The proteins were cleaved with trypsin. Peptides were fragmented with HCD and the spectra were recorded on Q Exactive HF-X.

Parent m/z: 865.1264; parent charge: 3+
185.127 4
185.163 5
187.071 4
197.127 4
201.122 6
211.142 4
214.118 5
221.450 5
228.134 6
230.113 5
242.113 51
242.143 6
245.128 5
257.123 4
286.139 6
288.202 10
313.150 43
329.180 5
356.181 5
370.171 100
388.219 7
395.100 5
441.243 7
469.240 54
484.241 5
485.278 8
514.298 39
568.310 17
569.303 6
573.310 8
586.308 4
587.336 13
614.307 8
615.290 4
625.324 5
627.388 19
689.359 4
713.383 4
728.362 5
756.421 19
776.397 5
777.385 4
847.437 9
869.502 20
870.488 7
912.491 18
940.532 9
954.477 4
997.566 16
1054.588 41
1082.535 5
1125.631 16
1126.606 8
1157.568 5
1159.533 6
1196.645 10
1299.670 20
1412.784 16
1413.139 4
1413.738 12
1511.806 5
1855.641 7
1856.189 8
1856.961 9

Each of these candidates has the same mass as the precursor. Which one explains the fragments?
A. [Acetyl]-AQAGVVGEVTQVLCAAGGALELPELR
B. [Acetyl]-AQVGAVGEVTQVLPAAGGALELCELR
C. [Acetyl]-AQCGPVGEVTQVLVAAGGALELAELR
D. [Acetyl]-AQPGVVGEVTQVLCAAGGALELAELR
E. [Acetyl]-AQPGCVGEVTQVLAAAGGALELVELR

A, that is, [Acetyl]-AQAGVVGEVTQVLCAAGGALELPELR.

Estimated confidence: very high
Annotation: b4+ 370.171 | b5+ 469.240 | b2+ 242.113 | b3+ 313.150 | y10+ 1054.588 | y4+ 514.298 | y7+ 869.502 | y13+ 1299.670 | y5+ 627.388 | y6+ 756.421 | b6+ 568.310 | y9+ 997.566 | y11+ 1125.631 | y14+ 1412.784 | y12+ 1196.645 | y2+ 288.202 | y8+ 940.532 | a5+ 441.243 | internal-VT 201.122 | internal-QV 228.134 | internal-VGE 286.139 | b11+ 1082.535 | internal-VTQ 329.180 | a2+ 214.118 | b7+ 625.324 | y15+ 1511.806 | internal-TQ 230.113 | b10+ 954.477 | internal-QAG 257.123 | internal-GE 187.071 | internal-LP 211.142 | internal-AL 185.127